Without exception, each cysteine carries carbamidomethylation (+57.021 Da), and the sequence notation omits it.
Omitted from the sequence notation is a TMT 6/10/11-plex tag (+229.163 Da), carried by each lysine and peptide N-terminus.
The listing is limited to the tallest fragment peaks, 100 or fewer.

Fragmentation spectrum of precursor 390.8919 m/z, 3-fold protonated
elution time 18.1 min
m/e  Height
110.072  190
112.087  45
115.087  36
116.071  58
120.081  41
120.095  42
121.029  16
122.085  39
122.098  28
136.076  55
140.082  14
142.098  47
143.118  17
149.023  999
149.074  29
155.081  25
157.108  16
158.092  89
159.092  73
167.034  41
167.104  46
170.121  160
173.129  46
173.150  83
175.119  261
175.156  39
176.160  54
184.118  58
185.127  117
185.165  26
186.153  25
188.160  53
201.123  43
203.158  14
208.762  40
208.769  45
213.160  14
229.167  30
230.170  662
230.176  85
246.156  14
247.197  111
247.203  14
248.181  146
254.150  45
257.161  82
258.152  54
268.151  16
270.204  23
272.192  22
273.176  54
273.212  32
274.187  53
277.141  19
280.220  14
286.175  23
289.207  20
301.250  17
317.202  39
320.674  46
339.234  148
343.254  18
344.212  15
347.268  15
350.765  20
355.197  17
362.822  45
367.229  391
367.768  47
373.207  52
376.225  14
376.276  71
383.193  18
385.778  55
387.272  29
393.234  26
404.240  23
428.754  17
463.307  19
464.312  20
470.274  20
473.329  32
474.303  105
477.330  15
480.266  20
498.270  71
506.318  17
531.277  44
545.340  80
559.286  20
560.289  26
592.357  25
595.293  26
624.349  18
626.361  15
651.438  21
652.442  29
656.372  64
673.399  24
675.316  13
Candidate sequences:
1. HMQASLVR | secure, 99%
PTMs: only the fixed ones | Chemical formula: C47[13C]4H88N15[15N]O13S | Calculated monoisotopic mass: 1169.6542 Da | Mass error: -0.3 ppm | Explained intensity: 38% | Protein: Huntingtin-interacting protein 1-related protein (HIP1R, O75146) | Taxon: Homo sapiens | Measured neutral mass: 1169.654 Da | Residues whose order the peaks leave open: none
Assigned peaks: 110.072 = H immonium, 112.087 = R-NH3 immonium, 157.108 = y(1)-H2O, 158.092 = y(1)-NH3, 175.119 = y(1), 184.118 = b(1) 2+, 230.170 = intact tag, 257.161 = y(2)-NH3, 273.176 = y(5) 2+, 274.187 = y(2), 339.234 = a(1), 367.229 = b(1), 387.272 = y(3), 470.274 = a(2), 474.303 = y(4), 498.270 = b(2), 545.340 = y(5), 656.372 = y(6)-NH3, 673.399 = y(6)

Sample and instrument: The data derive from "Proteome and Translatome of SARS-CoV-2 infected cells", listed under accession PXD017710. Sampled organism(s): Homo sapiens. The sample: run type: fraction series; material: cells; fraction: 5. Protein cleavage by trypsin. MS/MS on Q Exactive HF, fragmentation by HCD.